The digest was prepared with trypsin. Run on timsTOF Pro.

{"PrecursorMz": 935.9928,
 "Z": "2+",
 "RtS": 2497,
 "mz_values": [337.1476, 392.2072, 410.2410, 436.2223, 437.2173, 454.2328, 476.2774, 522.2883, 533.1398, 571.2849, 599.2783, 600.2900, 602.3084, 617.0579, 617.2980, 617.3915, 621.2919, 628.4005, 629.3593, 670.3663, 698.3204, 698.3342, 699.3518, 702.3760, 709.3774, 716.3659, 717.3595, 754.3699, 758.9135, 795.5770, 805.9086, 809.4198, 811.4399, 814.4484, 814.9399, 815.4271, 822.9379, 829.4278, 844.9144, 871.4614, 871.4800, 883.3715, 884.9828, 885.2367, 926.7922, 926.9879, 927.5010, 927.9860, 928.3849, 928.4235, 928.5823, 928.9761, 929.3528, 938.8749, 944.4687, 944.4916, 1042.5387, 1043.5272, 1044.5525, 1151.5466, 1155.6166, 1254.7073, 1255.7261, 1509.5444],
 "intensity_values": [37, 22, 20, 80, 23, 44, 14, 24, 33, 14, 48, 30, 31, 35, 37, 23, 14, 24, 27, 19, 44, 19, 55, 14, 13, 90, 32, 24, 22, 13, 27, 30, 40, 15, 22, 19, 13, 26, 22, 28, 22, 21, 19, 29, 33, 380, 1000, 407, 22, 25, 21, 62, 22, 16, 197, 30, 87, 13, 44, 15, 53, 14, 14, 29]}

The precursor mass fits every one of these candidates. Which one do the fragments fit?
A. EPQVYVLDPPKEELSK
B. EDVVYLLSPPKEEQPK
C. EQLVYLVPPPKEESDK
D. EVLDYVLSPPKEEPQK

A.

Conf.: confident
Marked peaks:
337.15 → b3-H2O
436.22 → b4-H2O
454.23 → b4
476.28 → y4
599.28 → b5-H2O
617.30 → b5
709.38 → y12 2+
716.37 → b6
754.37 → b13-NH3 2+
758.91 → y13 2+
811.44 → b7-H2O
814.45 → y14-NH3 2+
822.94 → y14 2+
871.48 → y15 2+
926.99 → precursor-H2O 2+
927.50 → y8
944.47 → b8
1042.54 → y9
1155.62 → y10
1254.71 → y11